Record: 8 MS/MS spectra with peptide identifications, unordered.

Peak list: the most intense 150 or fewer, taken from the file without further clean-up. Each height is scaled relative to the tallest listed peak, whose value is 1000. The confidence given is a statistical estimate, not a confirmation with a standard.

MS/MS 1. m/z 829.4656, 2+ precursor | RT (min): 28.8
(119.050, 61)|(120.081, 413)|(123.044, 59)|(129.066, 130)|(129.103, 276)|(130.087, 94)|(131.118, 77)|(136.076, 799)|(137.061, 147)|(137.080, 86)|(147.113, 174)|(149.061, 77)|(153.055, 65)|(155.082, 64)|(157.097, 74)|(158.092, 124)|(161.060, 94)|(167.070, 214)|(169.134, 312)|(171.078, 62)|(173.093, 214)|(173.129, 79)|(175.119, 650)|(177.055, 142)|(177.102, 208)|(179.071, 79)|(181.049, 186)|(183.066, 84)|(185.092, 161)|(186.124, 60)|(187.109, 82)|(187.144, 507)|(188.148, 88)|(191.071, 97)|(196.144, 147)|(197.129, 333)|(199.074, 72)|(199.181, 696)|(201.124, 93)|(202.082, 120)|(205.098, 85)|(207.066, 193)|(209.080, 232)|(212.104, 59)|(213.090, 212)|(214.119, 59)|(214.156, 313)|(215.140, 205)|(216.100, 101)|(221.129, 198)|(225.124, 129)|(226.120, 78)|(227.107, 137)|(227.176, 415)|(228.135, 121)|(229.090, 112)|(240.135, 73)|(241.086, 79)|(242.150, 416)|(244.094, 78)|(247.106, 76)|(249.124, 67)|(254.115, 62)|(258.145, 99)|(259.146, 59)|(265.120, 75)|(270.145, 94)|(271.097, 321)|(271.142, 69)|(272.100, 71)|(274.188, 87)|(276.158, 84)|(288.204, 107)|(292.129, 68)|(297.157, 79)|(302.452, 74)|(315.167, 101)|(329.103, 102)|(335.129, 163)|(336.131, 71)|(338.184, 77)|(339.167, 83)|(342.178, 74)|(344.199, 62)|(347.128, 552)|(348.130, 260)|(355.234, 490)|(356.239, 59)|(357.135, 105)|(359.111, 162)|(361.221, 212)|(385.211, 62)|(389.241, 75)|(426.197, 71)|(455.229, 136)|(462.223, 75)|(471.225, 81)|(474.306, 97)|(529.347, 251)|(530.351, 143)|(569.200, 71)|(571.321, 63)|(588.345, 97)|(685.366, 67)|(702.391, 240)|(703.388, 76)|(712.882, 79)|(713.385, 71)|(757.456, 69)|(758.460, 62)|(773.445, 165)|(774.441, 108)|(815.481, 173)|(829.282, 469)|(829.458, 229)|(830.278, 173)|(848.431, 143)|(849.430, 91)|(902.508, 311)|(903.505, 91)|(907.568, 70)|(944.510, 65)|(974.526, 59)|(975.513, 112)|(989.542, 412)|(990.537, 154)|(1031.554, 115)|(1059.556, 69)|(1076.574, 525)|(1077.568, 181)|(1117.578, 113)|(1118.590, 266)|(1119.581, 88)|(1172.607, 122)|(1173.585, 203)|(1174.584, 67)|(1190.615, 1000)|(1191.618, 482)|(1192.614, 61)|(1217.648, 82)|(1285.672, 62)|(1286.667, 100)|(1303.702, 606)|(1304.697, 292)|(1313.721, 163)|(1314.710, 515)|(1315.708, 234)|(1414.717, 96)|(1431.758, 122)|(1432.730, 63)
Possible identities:
- LLQINSSSINNLSVR (99%)
Formula: C70H124N22O24 | Mass error: +0.5 ppm | Backbone bonds with an ion: 13 of 14 | Source protein: SED5-binding protein 3 (SFB3, P38810) | Observed mass: 1656.917 Da
Annotated peaks:
* 158.092 = y1-NH3+
* 175.119 = y1+
* 199.181 = a2+
* 227.176 = b2+
* 274.188 = y2+
* 297.157 = int(INS-H2O)
* 315.167 = int(INS)
* 342.178 = int(INN)
* 355.234 = b3+
* 356.239 = b3+ 13C
* 361.221 = y3+
* 474.306 = y4+
* 571.321 = y5-NH3+
* 588.345 = y5+
* 685.366 = y6-NH3+
* 702.391 = y6+
* 815.481 = y7+
* 902.508 = y8+
* 903.505 = y8+ 13C
* 989.542 = y9+
* 990.537 = y9+ 13C
* 1076.574 = y10+
* 1077.568 = y10+ 13C
* 1172.607 = y11-H2O+
* 1173.585 = y11-NH3+
* 1174.584 = y11-NH3+ 13C
* 1190.615 = y11+
* 1191.618 = y11+ 13C
* 1192.614 = y11+ 13C2
* 1286.667 = y12-NH3+
* 1303.702 = y12+
* 1304.697 = y12+ 13C
* 1431.758 = y13+

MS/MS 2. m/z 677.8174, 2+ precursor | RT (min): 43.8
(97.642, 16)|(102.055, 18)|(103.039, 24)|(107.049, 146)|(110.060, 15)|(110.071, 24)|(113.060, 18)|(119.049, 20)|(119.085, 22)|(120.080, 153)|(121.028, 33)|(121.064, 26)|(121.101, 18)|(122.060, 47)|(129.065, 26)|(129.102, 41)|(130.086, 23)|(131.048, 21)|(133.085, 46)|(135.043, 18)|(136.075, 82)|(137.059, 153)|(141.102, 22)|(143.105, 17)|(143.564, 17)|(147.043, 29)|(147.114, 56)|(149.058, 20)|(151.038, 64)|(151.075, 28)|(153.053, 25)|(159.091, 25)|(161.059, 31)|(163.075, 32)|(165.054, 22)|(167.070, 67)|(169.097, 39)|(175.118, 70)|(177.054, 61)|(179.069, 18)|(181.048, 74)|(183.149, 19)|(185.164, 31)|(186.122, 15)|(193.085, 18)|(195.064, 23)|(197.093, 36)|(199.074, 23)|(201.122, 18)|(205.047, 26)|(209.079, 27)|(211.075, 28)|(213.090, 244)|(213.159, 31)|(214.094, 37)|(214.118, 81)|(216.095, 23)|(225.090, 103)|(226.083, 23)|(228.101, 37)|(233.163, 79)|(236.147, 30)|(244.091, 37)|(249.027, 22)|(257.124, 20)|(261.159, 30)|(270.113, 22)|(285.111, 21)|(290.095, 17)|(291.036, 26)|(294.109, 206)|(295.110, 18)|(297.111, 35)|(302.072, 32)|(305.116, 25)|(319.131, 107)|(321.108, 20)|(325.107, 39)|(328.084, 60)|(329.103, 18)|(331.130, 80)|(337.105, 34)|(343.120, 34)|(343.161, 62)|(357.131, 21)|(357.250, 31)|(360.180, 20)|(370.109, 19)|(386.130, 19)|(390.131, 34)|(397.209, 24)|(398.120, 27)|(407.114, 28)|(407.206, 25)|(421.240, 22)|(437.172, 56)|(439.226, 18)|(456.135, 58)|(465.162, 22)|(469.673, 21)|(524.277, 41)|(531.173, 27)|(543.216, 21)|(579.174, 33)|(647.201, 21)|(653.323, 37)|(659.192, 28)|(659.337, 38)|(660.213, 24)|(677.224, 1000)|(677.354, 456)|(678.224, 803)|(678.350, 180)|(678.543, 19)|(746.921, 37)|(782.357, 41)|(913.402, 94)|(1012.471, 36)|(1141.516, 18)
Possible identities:
- VNEVMEEFTTR (99%)
Formula: C57H91N15O21S | Mass error: -2.4 ppm | Backbone bonds with an ion: 7 of 10 | Source protein: Trehalose-phosphatase (TPS2, P31688) | Observed mass: 1353.620 Da
Annotated peaks:
* 102.055 = imm. E
* 120.080 = imm. F
* 175.118 = y1+
* 186.122 = a2+
* 197.093 = b2-NH3+
* 214.118 = b2+
* 343.161 = b3+
* 524.277 = y4+
* 653.323 = y5+
* 782.357 = y6+
* 913.402 = y7+
* 1012.471 = y8+
* 1141.516 = y9+

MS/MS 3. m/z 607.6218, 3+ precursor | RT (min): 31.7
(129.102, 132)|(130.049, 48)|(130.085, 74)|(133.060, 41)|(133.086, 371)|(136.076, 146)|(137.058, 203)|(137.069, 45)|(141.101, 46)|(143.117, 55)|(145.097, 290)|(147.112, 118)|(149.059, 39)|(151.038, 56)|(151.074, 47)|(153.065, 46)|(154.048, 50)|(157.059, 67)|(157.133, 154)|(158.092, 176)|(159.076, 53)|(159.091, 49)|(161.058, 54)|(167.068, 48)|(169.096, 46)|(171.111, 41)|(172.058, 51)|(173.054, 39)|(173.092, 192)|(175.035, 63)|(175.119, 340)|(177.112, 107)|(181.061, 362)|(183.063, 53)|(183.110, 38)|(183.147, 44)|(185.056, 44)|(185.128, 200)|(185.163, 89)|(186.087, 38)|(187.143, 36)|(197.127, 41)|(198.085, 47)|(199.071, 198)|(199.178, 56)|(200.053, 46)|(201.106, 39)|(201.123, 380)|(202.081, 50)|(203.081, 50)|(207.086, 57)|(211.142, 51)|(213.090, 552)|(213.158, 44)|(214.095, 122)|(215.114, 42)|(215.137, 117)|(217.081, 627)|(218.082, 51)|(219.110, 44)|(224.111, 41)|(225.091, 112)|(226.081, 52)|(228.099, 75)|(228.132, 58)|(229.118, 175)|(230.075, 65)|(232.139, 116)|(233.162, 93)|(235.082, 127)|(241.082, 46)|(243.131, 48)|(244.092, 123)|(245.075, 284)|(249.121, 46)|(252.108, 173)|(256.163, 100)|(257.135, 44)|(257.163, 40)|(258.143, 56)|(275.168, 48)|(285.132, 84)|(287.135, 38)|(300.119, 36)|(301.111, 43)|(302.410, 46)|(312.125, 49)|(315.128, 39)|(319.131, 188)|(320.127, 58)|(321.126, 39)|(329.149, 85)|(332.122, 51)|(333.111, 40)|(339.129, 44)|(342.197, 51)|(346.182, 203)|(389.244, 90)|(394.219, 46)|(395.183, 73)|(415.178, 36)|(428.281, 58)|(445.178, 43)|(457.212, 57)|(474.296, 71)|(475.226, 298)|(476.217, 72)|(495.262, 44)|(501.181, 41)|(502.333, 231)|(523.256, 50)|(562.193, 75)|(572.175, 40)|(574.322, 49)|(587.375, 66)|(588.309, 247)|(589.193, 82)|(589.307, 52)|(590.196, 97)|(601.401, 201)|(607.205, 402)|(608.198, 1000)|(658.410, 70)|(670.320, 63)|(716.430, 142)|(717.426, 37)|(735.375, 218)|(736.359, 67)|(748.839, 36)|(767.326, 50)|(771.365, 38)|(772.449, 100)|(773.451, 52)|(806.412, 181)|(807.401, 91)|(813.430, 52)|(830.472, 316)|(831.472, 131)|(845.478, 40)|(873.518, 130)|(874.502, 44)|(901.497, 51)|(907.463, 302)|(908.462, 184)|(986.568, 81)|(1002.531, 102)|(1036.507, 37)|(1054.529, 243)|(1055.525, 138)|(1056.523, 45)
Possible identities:
- DETGLNHFTAFIENGR (99%)
Formula: C79H117N23O27 | Mass error: -2.9 ppm | Backbone bonds with an ion: 10 of 15 | Source protein: Sulfite reductase [NADPH] subunit beta (MET5, P47169) | Observed mass: 1819.844 Da
Annotated peaks:
* 158.092 = y1-NH3+
* 175.119 = y1+
* 215.114 = y2-NH3+
* 217.081 = a2+
* 218.082 = a2+ 13C
* 232.139 = y2+
* 245.075 = b2+
* 301.111 = int(ENG)
* 346.182 = y3+
* 457.212 = y4-H2O+
* 475.226 = y4+
* 588.309 = y5+
* 589.307 = y5+ 13C
* 735.375 = y6+
* 767.326 = b7+
* 806.412 = y7+
* 907.463 = y8+
* 908.462 = y8+ 13C
* 1036.507 = y9-H2O+
* 1054.529 = y9+
* 1055.525 = y9+ 13C
* 1056.523 = y9+ 13C2

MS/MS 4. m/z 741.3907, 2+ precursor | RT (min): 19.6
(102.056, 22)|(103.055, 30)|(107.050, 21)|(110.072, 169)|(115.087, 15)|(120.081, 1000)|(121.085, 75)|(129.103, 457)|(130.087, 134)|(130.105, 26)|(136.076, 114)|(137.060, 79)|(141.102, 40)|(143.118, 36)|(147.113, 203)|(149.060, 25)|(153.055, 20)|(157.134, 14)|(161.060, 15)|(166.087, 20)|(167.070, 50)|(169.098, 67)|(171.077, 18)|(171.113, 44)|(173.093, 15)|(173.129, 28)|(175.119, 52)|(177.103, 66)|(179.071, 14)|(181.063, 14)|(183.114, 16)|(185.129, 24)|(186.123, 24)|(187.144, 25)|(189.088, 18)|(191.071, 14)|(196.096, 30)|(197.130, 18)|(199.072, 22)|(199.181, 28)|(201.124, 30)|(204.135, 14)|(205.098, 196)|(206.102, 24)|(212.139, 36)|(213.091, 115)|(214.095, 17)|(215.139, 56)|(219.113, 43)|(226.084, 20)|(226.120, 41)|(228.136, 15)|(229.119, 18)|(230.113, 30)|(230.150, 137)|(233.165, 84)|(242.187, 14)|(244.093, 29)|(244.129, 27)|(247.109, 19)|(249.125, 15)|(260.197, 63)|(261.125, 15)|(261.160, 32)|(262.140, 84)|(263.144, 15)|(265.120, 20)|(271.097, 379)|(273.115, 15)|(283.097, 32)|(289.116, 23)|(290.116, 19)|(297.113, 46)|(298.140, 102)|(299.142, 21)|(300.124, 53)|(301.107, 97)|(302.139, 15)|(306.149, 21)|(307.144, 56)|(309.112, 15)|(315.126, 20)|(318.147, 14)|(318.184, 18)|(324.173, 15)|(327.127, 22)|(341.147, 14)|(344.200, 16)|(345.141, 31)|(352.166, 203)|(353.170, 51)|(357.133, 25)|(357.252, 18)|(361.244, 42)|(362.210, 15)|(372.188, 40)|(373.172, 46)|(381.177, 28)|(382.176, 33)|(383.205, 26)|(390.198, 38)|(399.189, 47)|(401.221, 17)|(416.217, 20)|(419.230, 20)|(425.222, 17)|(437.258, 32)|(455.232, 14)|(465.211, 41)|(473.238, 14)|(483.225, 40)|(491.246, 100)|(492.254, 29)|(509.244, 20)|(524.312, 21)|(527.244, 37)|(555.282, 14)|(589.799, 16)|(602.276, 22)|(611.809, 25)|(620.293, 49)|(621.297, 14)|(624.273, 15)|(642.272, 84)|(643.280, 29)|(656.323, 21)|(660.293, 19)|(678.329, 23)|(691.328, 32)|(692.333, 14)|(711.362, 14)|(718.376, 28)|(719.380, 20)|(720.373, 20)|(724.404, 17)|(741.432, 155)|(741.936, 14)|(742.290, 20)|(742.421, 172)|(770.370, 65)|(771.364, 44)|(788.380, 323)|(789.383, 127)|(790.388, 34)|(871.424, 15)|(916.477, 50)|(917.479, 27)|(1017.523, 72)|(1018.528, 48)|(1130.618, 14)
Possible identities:
- FGFITKPAETQDK (99%)
Formula: C68H104N16O21 | Mass error: +7.2 ppm | Backbone bonds with an ion: 11 of 12 | Source protein: 5'-3' exoribonuclease 1 (XRN1, P22147) | Observed mass: 1480.767 Da
Annotated peaks:
* 102.056 = imm. E
* 120.081 = imm. F
* 121.085 = imm. F 13C
* 129.103 = y1-H2O+
* 130.087 = y1-NH3+
* 130.105 = y1-H2O+ 13C
* 141.102 = int(PA-CO)
* 147.113 = y1+
* 169.098 = int(PA)
* 177.103 = a2+
* 187.144 = int(IT-CO)
* 197.130 = int(IT-H2O)
* 205.098 = b2+
* 206.102 = b2+ 13C
* 212.139 = int(TK-H2O)
* 215.139 = int(IT)
* 230.113 = int(TQ)
* 230.150 = int(TK)
* 233.165 = int(FI-CO)
* 244.093 = int(QD)
* 244.129 = y2-H2O+
* 261.160 = int(FI)
* 262.140 = y2+
* 263.144 = y2+ 13C
* 298.140 = int(PAE)
* 299.142 = int(PAE) 13C
* 318.184 = int(GFI)
* 324.173 = a3+
* 344.200 = int(FIT-H2O)
* 345.141 = int(TQD)
* 352.166 = b3+
* 353.170 = b3+ 13C
* 362.210 = int(FIT)
* 372.188 = y3-H2O+
* 373.172 = y3-NH3+
* 390.198 = y3+
* 399.189 = int(PAET)
* 419.230 = int(GFIT)
* 473.238 = y4-H2O+
* 491.246 = y4+
* 492.254 = y4+ 13C
* 527.244 = int(PAETQ)
* 602.276 = y5-H2O+
* 620.293 = y5+
* 621.297 = y5+ 13C
* 642.272 = int(PAETQD)
* 643.280 = int(PAETQD) 13C
* 691.328 = y6+
* 692.333 = y6+ 13C
* 770.370 = y7-H2O+
* 788.380 = y7+
* 789.383 = y7+ 13C
* 790.388 = y7+ 13C2
* 916.477 = y8+
* 917.479 = y8+ 13C
* 1017.523 = y9+
* 1018.528 = y9+ 13C

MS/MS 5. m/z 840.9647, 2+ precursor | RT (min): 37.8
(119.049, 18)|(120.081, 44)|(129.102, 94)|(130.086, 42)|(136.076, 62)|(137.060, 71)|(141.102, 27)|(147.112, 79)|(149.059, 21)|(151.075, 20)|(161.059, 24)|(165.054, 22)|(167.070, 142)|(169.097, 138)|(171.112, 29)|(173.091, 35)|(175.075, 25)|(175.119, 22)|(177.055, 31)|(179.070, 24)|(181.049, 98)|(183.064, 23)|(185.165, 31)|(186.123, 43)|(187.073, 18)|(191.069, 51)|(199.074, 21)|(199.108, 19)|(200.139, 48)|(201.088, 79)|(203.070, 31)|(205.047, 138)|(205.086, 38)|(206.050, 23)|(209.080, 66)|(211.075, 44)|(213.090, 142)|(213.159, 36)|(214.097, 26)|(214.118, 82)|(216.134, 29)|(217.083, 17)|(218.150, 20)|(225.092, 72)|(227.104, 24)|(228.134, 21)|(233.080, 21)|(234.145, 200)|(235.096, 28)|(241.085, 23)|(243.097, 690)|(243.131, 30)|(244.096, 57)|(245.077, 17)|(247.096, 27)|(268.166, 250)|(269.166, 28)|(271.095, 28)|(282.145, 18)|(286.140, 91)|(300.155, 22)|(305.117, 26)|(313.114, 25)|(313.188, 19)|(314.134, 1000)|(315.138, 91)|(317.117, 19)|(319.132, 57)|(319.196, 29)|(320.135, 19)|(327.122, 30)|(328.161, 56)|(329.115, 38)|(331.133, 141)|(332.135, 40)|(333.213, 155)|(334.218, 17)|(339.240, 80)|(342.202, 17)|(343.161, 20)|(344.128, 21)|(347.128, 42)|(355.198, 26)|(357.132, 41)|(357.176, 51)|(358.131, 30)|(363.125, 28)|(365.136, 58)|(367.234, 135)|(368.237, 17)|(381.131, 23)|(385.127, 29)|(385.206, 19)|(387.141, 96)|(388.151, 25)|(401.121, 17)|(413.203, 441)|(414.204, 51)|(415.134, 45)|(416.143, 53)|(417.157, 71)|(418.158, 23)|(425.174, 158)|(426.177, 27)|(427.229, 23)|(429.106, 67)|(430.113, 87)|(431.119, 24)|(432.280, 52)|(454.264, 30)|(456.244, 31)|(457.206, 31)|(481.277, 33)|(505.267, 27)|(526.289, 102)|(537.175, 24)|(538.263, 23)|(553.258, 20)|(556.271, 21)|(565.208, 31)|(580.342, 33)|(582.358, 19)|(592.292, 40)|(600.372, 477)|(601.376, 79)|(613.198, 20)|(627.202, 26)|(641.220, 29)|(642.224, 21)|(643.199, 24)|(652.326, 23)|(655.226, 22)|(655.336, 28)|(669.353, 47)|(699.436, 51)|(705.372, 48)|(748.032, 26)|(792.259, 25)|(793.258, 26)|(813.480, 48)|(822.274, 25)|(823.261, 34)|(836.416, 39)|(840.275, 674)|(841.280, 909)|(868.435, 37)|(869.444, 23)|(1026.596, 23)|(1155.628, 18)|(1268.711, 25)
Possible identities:
- (+42.01)-AEAVLENVNVPAVVSK (99%)
Formula: C74H125N19O25 | Mass error: +3.2 ppm | Backbone bonds with an ion: 12 of 15 | Source protein: Ubiquitin carboxyl-terminal hydrolase 14 (UBP14, P38237) | Observed mass: 1679.915 Da
Annotated peaks:
* 129.102 = y1-H2O+
* 130.086 = y1-NH3+
* 141.102 = int(PA-CO)
* 147.112 = y1+
* 169.097 = int(PA)
* 171.112 = int(AV)
* 173.091 = int(EA-CO)
* 185.165 = int(VL-CO)
* 186.123 = int(NV-CO)
* 201.088 = int(EA)
* 213.159 = int(VL)
* 214.118 = int(NV)
* 216.134 = y2-H2O+
* 234.145 = y2+
* 243.097 = b2+
* 243.131 = int(LE)
* 268.166 = int(VPA)
* 269.166 = int(VPA) 13C
* 282.145 = int(EAV-H2O)
* 286.140 = a3+
* 300.155 = int(EAV)
* 313.188 = int(VNV)
* 314.134 = b3+
* 315.138 = b3+ 13C
* 328.161 = int(NVN)
* 333.213 = y3+
* 334.218 = y3+ 13C
* 342.202 = int(VLE)
* 343.161 = int(ENV)
* 357.176 = int(LEN)
* 367.234 = int(VPAV)
* 368.237 = int(VPAV) 13C
* 385.206 = a4+
* 413.203 = b4+
* 414.204 = b4+ 13C
* 427.229 = int(NVNV)
* 432.280 = y4+
* 454.264 = int(PAVVS)
* 456.244 = int(VLEN)
* 457.206 = int(ENVN)
* 526.289 = b5+
* 582.358 = y6-H2O+
* 600.372 = y6+
* 601.376 = y6+ 13C
* 655.336 = b6+
* 699.436 = y7+
* 813.480 = y8+
* 868.435 = b8+
* 869.444 = b8+ 13C
* 1026.596 = y10+
* 1155.628 = y11+
* 1268.711 = y12+

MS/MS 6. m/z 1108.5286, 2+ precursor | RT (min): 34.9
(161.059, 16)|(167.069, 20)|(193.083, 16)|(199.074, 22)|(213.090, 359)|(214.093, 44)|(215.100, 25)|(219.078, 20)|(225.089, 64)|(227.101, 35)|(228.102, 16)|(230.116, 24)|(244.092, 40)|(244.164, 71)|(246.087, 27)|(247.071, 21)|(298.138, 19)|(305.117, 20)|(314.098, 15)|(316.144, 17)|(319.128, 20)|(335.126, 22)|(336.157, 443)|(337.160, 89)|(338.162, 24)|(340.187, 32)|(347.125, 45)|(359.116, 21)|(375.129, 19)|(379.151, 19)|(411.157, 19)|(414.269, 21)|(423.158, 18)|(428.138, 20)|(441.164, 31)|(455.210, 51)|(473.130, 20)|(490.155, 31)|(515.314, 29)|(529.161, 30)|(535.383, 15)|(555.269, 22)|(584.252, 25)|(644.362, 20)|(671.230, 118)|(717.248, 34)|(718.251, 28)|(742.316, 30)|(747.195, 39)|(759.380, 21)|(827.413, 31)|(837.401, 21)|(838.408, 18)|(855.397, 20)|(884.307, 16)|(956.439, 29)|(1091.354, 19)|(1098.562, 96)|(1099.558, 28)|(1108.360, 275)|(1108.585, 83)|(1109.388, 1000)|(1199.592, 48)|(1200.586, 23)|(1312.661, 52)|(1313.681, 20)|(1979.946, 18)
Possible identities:
- VDMNEDSILTPELDETGLPK (90%)
Formula: C94H154N22O37S | Mass error: -6.3 ppm | Backbone bonds with an ion: 8 of 19 | Source protein: Intracellular protein transport protein USO1 (USO1, P25386) | Observed mass: 2215.043 Da
Annotated peaks:
* 215.100 = b2+
* 244.164 = y2+
* 414.269 = y4+
* 515.314 = y5+
* 644.362 = y6+
* 759.380 = y7+
* 1098.562 = y10+
* 1099.558 = y10+ 13C
* 1199.592 = y11+
* 1200.586 = y11+ 13C

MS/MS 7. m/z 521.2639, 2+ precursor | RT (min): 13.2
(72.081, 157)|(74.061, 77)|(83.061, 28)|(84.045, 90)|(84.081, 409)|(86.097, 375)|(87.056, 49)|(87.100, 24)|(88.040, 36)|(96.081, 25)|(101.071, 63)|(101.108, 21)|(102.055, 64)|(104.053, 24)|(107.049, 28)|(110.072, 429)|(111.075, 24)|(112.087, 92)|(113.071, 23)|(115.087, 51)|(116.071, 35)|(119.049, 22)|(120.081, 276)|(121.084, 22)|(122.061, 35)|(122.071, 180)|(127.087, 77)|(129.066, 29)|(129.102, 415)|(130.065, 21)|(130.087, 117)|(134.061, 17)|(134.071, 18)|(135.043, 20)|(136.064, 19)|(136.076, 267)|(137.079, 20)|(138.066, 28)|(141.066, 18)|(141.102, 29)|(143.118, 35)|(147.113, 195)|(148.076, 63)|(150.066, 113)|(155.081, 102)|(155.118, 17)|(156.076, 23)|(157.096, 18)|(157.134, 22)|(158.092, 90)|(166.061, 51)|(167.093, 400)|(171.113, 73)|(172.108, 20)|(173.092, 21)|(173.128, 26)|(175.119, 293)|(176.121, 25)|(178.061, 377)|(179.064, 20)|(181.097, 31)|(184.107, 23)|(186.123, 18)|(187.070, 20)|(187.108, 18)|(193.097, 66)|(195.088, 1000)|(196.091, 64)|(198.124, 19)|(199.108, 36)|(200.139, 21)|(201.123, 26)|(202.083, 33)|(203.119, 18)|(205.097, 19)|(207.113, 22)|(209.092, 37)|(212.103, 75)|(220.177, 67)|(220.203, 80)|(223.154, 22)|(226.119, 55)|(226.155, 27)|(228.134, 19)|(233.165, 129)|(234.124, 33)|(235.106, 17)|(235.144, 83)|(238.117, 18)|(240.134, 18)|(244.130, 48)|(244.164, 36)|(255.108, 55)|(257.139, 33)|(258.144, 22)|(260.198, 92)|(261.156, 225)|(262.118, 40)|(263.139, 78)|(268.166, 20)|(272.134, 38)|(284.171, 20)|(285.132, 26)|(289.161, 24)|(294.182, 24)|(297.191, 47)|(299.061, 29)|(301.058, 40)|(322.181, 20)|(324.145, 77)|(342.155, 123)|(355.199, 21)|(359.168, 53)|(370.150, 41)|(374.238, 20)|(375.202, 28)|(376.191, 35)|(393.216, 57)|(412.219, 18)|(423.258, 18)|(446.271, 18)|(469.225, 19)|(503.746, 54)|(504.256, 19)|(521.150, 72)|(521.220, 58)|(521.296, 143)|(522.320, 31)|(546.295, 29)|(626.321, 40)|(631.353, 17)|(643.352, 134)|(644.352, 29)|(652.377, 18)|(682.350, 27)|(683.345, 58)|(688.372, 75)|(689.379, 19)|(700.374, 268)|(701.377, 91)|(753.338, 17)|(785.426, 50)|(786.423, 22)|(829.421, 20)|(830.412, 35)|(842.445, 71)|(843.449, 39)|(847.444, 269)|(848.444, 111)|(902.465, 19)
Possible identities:
- GHFGPGLSNR (99%)
Formula: C45H68N16O13 | Mass error: -1.9 ppm | Backbone bonds with an ion: 7 of 9 | Source protein: DER1-like family member protein 1 (DFM1, Q12743) | Observed mass: 1040.513 Da
Annotated peaks:
* 86.097 = imm. L/I
* 87.056 = imm. N
* 87.100 = imm. L/I 13C
* 110.072 = imm. H
* 111.075 = imm. H 13C
* 112.087 = imm. R-NH3
* 120.081 = imm. F
* 121.084 = imm. F 13C
* 127.087 = int(GP-CO)
* 143.118 = int(GL-CO)
* 155.081 = int(GP)
* 158.092 = y1-NH3+
* 167.093 = a2+
* 171.113 = int(GL)
* 173.128 = int(LS-CO)
* 175.119 = y1+
* 176.121 = y1+ 13C
* 195.088 = b2+
* 196.091 = b2+ 13C
* 201.123 = int(LS)
* 202.083 = int(SN)
* 205.097 = int(FG)
* 212.103 = int(GPG)
* 240.134 = int(GLS-H2O)
* 257.139 = int(HF-CO)
* 258.144 = int(GLS)
* 268.166 = int(PGL)
* 272.134 = y2-NH3+
* 285.132 = int(HF)
* 289.161 = y2+
* 322.181 = y6++
* 324.145 = b3-H2O+
* 342.155 = b3+
* 355.199 = int(PGLS)
* 359.168 = y3-NH3+
* 376.191 = y3+
* 546.295 = y5+
* 626.321 = y6-NH3+
* 643.352 = y6+
* 644.352 = y6+ 13C
* 683.345 = y7-NH3+
* 700.374 = y7+
* 701.377 = y7+ 13C
* 830.412 = y8-NH3+
* 847.444 = y8+
* 848.444 = y8+ 13C

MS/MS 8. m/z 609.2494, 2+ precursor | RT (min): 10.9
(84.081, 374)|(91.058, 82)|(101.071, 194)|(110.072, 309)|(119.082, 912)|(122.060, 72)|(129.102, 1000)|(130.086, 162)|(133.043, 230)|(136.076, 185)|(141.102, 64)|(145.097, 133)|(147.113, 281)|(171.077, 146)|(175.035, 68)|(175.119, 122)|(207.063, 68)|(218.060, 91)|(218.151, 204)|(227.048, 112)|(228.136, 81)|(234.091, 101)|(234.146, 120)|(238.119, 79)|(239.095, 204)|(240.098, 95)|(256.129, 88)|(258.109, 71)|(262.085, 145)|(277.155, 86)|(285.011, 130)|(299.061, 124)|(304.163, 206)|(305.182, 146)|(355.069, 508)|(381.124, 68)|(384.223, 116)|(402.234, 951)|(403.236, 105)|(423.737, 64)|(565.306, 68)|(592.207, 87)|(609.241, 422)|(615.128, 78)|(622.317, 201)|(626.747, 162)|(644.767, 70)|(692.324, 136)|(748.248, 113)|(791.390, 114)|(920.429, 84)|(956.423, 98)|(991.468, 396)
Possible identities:
- TC(+57.02)SSC(+57.02)GYPSAK (99%)
Formula: C48H76N14O19S2 | Mass error: -0.8 ppm | Backbone bonds with an ion: 7 of 10 | Source protein: Large ribosomal subunit protein eL37B (RPL37B, P51402) | Observed mass: 1216.484 Da
Annotated peaks:
* 84.081 = imm. K-NH3
* 129.102 = y1-H2O+
* 130.086 = y1-NH3+
* 133.043 = imm. C(cam)
* 136.076 = imm. Y
* 147.113 = y1+
* 218.151 = y2+
* 234.091 = a2+
* 238.119 = int(PSA-H2O)
* 256.129 = int(PSA)
* 262.085 = b2+
* 305.182 = y3+
* 381.124 = int(C(+57.02)GY)
* 384.223 = y4-H2O+
* 402.234 = y4+
* 403.236 = y4+ 13C
* 565.306 = y5+
* 622.317 = y6+
* 956.423 = y9+

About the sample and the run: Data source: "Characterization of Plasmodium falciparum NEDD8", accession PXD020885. Sample origin: Saccharomyces cerevisiae. Experimental condition: strain: BY4741; material: anti-HA immunoprecipitate of cell lysate; genotype: rub1 deletion expressing HA-tagged P. falciparum NEDD8; treatment: anti-HA immunoprecipitation; medium: YPD; extract: in-gel tryptic digest. Cleaved with trypsin. Fragmentation: HCD; instrument: Q Exactive HF.